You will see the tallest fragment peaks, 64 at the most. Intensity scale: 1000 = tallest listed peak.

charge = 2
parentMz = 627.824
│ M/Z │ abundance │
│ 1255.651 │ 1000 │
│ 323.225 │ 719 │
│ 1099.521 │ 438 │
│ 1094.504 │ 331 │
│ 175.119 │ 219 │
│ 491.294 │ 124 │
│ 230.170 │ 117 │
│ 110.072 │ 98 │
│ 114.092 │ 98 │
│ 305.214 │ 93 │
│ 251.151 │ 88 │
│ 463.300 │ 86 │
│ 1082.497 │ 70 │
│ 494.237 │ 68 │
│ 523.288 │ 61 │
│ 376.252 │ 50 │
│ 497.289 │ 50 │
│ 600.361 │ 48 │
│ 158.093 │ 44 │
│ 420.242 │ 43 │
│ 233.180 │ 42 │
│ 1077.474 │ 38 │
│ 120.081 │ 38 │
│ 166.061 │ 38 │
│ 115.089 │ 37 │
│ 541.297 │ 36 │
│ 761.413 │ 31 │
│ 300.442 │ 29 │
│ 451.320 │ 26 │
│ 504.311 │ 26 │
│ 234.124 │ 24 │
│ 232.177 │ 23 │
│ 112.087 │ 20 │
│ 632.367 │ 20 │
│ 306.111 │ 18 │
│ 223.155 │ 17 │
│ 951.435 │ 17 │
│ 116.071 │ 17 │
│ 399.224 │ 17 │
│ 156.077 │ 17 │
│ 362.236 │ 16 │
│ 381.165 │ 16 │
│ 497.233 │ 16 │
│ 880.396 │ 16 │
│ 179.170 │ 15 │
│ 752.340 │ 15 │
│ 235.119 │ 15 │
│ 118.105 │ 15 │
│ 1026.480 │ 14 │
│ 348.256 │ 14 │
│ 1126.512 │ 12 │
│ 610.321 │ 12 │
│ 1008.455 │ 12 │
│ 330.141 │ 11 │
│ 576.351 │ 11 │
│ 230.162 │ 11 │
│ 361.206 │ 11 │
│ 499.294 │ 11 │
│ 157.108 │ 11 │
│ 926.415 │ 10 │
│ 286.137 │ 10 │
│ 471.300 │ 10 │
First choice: [TMTpro]-AQAGEFGDR, fairly confident, 90%
PTMs: a TMTpro tag on the N-terminus
Formula: C47[13C]7H84N14[15N]2O18
Monoisotopic mass: 1253.6325 Da
Intensity explained: 14%
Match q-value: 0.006
Source protein: RNA polymerase II-associated protein 1 (RPAP1, Q9BWH6)
Position in protein: 421-429
Residues the ladder does not order: A3-G4, F6-D8
Peak identities: y1+ (175.119); y4+ (494.237); b1+ (376.252); b2+ (504.311); b4+ (632.367); b5+ (761.413); y1-H2O+ (157.108); y1-NH3+ (158.093); y3-NH3+ (330.141); a1+ (348.256); immonium R-NH3 (112.087); immonium F (120.081); tag ion (305.214)

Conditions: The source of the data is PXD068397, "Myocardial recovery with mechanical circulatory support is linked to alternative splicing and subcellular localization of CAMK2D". Species of origin: Homo sapiens. The enzyme used for digestion was trypsin. Mass spectrometer: Q Exactive HF-X. Note that fragments of known charge are reported as if singly charged.